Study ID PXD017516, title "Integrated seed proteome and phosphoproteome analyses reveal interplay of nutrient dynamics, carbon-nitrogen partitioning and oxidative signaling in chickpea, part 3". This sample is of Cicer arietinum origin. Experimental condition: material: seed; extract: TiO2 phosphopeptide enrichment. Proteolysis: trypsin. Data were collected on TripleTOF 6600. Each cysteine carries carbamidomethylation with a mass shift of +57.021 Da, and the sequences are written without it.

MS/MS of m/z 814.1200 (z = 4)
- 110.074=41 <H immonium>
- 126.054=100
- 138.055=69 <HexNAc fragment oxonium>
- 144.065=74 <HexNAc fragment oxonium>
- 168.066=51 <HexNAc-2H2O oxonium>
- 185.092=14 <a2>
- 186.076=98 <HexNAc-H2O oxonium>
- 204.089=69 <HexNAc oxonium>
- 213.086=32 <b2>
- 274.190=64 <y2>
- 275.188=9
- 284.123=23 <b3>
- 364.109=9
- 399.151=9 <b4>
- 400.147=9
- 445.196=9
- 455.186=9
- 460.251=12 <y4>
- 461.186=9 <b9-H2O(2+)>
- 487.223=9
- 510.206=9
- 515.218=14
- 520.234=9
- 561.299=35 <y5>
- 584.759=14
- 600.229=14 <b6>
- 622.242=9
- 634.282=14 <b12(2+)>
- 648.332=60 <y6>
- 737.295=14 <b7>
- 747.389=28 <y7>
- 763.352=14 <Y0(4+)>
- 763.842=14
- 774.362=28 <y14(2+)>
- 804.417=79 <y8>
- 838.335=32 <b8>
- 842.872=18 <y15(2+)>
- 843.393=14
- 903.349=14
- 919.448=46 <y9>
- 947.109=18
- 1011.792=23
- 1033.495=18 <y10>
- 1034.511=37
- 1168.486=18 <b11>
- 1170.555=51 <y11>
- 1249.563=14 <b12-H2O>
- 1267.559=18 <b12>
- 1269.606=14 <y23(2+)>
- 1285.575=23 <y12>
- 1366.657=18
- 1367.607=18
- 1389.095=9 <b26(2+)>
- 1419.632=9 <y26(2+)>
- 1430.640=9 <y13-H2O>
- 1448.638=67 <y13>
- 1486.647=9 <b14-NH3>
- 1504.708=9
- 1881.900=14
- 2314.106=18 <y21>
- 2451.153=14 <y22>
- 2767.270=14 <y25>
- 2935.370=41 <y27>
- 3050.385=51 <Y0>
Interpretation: DPADNSHTTTQVVHVYDHNDGVSTGEVR with O-linked sugar of composition HexNAc1 (+203.079 Da); the site is not settled - good
Precursor neutral mass: 3252.451 Da